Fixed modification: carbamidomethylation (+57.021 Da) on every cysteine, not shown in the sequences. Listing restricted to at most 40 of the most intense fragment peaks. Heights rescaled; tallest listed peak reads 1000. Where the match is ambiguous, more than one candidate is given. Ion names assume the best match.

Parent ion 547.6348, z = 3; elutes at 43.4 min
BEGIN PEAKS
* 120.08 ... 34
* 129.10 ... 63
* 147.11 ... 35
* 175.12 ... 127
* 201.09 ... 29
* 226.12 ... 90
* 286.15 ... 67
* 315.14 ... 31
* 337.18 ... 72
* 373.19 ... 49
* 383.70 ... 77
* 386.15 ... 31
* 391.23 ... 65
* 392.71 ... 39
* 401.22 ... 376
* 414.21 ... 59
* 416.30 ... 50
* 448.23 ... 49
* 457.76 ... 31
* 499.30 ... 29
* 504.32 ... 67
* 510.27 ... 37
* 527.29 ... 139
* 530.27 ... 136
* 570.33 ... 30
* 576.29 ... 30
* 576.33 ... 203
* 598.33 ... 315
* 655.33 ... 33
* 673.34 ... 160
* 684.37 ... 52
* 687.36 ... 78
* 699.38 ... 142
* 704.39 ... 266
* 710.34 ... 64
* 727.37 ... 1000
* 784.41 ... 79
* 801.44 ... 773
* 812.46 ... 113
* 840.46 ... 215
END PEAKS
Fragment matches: 147.11 y1; 416.30 y3; 576.33 y4; 704.39 y5; 801.44 y6; 401.22 y6^2; 457.76 y7^2; 315.14 b2; 414.21 b3; 527.29 b4; 598.33 b5; 727.37 b6; 840.46 b7; 129.10 y1-18; 687.36 y5-17; 784.41 y6-17; 392.71 y6-17^2; 510.27 b4-17; 710.34 b6-17; 499.30 a4; 570.33 a5; 699.38 a6; 812.46 a7; 201.09 internal AE; 226.12 internal PQ; 386.15 internal PQC; 655.33 internal PQCLR
Proposed sequence: (carb)-DRVLAELPQCLRK - 99%
Formula: C69H121N23O21S | Monoisotopic mass: 1639.8828 Da | Error: -0.1 ppm | Bond coverage: 10 of 12 | Source protein: Ras-related protein Rab-34 (RAB34, Q9BZG1) | Observed mass: 1639.883 Da

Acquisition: The sample was prepared from Homo sapiens. Sample details: clinical group: histologically normal; time: fetal; material: testis; extract: basic reversed-phase peptide fractionation; method: basic reversed-phase fractionation, LTQ Orbitrap Elite; fraction: 07. The enzyme used for digestion was trypsin. Which fragmentation method? HCD.